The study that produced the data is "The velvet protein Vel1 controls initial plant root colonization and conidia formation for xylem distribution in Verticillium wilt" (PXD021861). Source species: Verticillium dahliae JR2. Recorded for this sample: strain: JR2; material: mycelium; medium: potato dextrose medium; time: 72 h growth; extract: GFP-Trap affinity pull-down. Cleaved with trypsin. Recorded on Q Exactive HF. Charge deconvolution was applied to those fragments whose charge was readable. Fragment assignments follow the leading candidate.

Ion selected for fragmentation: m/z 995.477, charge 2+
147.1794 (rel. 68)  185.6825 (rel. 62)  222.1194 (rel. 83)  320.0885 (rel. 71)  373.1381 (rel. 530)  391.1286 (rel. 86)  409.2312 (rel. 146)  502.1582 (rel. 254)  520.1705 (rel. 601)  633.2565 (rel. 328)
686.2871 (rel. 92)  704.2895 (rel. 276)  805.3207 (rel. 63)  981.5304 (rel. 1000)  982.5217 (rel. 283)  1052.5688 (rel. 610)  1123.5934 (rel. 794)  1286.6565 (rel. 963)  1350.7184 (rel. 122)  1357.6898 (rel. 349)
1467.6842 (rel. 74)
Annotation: {"y3": 409.2312, "y8": 981.5304, "y9": 1052.5688, "y10": 1123.5934, "y11": 1286.6565, "y12": 1357.6898, "b4": 373.1381, "b5": 520.1705, "b6": 633.2565, "b7": 704.2895, "b5-H2O": 502.1582, "b7-H2O": 686.2871, "internal DGM[Oxidation]": 320.0885, "internal ADGM[Oxidation]": 391.1286}
Possible peptides:
#1 [Acetyl]-SADGM[Oxidation]LAYAAPSLFQPHR - 90%
Modified residues: acetylation on the N-terminus and oxidation on M5 | Molecular formula: C88H132N24O27S | Calculated mass: 1988.9414 Da | Bonds covered: 8 of 17 | Protein match: HpcH/HpaI aldolase/citrate lyase domain-containing protein (BJF96_g15, A0A2J8CHM9) | Neutral mass: 1988.939 Da | Residues the ladder does not order: S1-G4, P11-Q15, P16-R18